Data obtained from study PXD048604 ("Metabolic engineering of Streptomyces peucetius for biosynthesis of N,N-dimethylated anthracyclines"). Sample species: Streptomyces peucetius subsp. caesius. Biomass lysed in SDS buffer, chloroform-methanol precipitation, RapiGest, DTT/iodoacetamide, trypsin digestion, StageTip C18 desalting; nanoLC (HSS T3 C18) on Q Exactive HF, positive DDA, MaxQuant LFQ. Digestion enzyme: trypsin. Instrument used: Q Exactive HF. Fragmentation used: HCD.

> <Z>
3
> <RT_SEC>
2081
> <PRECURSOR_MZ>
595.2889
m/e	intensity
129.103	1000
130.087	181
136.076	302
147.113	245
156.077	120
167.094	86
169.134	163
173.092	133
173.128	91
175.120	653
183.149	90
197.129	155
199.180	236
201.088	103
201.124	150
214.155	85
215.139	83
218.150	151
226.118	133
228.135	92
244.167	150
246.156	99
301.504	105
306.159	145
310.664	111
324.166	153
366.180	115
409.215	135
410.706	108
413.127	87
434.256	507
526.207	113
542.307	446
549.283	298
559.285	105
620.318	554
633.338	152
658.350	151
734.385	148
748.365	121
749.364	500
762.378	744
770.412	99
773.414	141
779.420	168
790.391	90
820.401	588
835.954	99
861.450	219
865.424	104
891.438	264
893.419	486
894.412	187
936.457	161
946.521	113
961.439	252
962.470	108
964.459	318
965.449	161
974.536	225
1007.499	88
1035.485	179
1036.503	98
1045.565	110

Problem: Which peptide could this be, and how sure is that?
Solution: LARYEEMAAEADKMR (firm)

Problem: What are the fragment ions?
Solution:
b6 762.378
y1 175.120
y7 820.401
y5 620.318
y3 434.256
y6 749.364
b7 893.419
b8 964.459
immonium Y 136.076
y4 549.283
y8 891.438
b5 633.338
a6 734.385
y2 306.159
AE-CO internal 173.092
y6-H2O++ 366.180
y5++ 310.664
y7++ 410.706
a7 865.424
AE internal 201.088